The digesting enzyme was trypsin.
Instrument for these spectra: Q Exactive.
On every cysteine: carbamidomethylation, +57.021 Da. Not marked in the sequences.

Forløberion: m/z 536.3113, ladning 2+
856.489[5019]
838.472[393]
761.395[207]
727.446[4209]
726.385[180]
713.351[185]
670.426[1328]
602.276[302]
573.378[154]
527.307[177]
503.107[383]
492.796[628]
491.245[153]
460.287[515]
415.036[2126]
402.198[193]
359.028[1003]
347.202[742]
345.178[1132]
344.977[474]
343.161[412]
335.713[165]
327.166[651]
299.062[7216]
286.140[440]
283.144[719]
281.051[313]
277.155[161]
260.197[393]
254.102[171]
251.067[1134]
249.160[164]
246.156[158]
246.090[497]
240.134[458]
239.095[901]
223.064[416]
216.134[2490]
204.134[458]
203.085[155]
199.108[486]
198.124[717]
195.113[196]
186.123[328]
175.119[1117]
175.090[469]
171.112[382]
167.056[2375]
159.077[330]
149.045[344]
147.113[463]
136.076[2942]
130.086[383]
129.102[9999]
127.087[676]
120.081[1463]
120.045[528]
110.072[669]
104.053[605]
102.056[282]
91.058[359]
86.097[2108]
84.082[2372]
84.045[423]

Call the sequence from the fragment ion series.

Precursor: m/z 536.3113; charge: 2+; neutral mass: 1070.608 Da.

y series read C-terminus first; origin at water plus a proton (19.018):
y1 175.119: +156.101 = R
y2 246.156: +71.037 = A
y3 347.202: +101.046 = T
y4 460.287: +113.085 = L/I
y5 573.378: +113.091 = L/I
y6 670.426: +97.048 = P
y7 727.446: +57.020 = G
y8 856.489: +129.043 = E
Whole peptide (MH+) minus the last y ion: 215.13 = possibly K + S

The b-ion series, read from the N-terminus, with a start of 1.007 (one proton):
b2 216.134: +215.127 = possibly K + S
b3 345.178: +129.044 = E
b4 402.198: +57.020 = G

So far the sequence reads <215.127>EGPLLTAR, with masses in place of the unread parts. Any L could be I.

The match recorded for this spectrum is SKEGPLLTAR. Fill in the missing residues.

Gap 215.127 -> SK (215.127)
The peptide's calculated mass is 1070.608 Da.

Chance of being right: 99%
Peak labels:
- y8, 856.489
- y7, 727.446
- b2, 216.134
- imm. K-NH3, 84.082
- imm. L/I, 86.097
- y6, 670.426
- b3, 345.178
- y1, 175.119
- y3, 347.202
- b2-H2O, 198.124
- b3-H2O, 327.166
- y9++, 492.796
- y4, 460.287
- b2-NH3, 199.108
- imm. E-H2O, 84.045
- y8-H2O, 838.472
- imm. E, 102.056
- b4, 402.198
- precursor-H2O++, 527.307
- y6++, 335.713
- y2, 246.156
- y5, 573.378